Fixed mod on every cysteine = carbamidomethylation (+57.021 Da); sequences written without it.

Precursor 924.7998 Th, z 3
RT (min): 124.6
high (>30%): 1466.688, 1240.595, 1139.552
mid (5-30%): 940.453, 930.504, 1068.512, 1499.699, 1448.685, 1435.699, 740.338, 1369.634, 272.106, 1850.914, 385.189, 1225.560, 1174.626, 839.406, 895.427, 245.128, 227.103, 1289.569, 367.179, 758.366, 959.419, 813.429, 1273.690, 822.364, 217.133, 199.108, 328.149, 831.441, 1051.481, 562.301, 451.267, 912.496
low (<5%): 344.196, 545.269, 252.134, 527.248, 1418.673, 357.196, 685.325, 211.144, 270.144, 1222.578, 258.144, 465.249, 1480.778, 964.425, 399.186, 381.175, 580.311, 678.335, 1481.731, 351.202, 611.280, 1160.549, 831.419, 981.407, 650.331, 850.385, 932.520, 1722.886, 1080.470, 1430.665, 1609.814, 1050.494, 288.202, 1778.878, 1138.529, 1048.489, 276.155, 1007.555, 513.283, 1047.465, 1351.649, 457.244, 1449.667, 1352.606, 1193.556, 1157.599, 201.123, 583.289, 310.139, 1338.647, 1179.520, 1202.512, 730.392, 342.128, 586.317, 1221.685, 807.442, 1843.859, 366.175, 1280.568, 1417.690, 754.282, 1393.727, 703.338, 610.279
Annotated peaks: b23-NH3(2+) at 1240.595, b9 at 930.504, y13 at 1499.699, y13-CH4SO at 1435.699, y11-CH4SO at 1225.560, b11 at 1174.626, y8-CH4SO at 895.427, y11 at 1289.569, y7-CH4SO at 758.366, y8 at 959.419, b8-H2O at 813.429, b12 at 1273.690, y7 at 822.364, b8 at 831.441, b5 at 562.301, b9-H2O at 912.496, int(VPF) at 344.196, b5-NH3 at 545.269, int(PAT-H2O) at 252.134, b2-NH3 at 211.144, int(PAT) at 270.144, y2-H2O at 258.144, int(PISGWH) at 678.335, y16-CH4SO at 1778.878, y10-CH4SO at 1138.529, y2 at 276.155, b9-NH3(2+) at 457.244, b11-NH3 at 1157.599, y12-CH4SO at 1338.647, y10 at 1202.512, b7 at 730.392, y5-CH4SO at 586.317
Peptide candidates:
- KVGYNPATVPFVPISGWHGDNM[Oxidation]IEK, probability 0.90
PTMs: oxidation on M22; Molecular formula: C127H190N32O36S; Error: +1.2 ppm; Bonds covered: 11 of 24; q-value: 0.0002

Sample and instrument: Sample: Schistosoma mansoni. Experimental condition: material: male posterior third (back end); time: adult, 45 days after mouse infection; sex: male. The digesting enzyme was trypsin.